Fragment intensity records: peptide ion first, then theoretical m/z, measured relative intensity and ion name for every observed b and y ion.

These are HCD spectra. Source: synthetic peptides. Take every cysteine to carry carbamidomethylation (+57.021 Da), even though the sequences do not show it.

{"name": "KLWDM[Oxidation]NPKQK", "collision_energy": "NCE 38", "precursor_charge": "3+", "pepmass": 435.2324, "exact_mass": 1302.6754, "mz_array": [147.11, 242.19, 250.66, 275.17, 307.68, 381.20, 403.27, 428.27, 438.72, 500.32, 531.76, 543.29, 614.36, 690.33, 761.40, 804.37, 876.42, 1062.50], "intensity_array": [24, 10, 15, 33, 2, 4, 22, 10, 4, 100, 4, 26, 14, 2, 9, 2, 21, 3], "annotation": ["y1", "b2", "y4²⁺", "y2", "y5²⁺", "y6²⁺", "y3", "b3", "y7²⁺", "y4", "y8²⁺", "b4", "y5", "b5", "y6", "b6", "y7", "y8"]}

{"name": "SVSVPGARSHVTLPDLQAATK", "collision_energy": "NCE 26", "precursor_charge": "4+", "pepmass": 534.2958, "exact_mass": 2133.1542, "mz_array": [147.11, 187.11, 248.16, 274.14, 319.20, 390.23, 393.55, 422.23, 478.77, 489.76, 518.29, 587.99, 589.82, 621.01, 631.38, 646.36, 650.03, 746.40, 752.40, 832.96, 843.46, 872.97, 881.48, 956.54, 1057.59], "intensity_array": [6, 41, 3, 4, 2, 7, 1, 42, 7, 2, 9, 100, 6, 5, 8, 5, 26, 7, 8, 4, 53, 3, 65, 5, 8], "annotation": ["y1", "b2", "y2", "b3", "y3", "y4", "b12³⁺", "y8²⁺", "y9²⁺", "b10²⁺", "y5", "y17³⁺", "b12²⁺", "y18³⁺", "y6", "b13²⁺", "y19³⁺", "y7", "b15²⁺", "y16²⁺", "y8", "b17²⁺", "y17²⁺", "y9", "y10"]}

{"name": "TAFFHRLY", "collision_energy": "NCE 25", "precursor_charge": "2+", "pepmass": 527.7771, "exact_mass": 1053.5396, "mz_array": [173.09, 182.08, 294.67, 320.16, 368.20, 380.70, 437.24, 441.73, 451.27, 467.23, 477.25, 588.33, 604.29, 735.39, 760.39, 873.47, 882.46, 953.50], "intensity_array": [32, 2, 8, 23, 13, 9, 18, 100, 15, 2, 23, 50, 4, 54, 5, 1, 50, 3], "annotation": ["b2", "y1", "y4²⁺", "b3", "y5²⁺", "b6²⁺", "b7²⁺", "y6²⁺", "y3", "b4", "y7²⁺", "y4", "b5", "y5", "b6", "b7", "y6", "y7"]}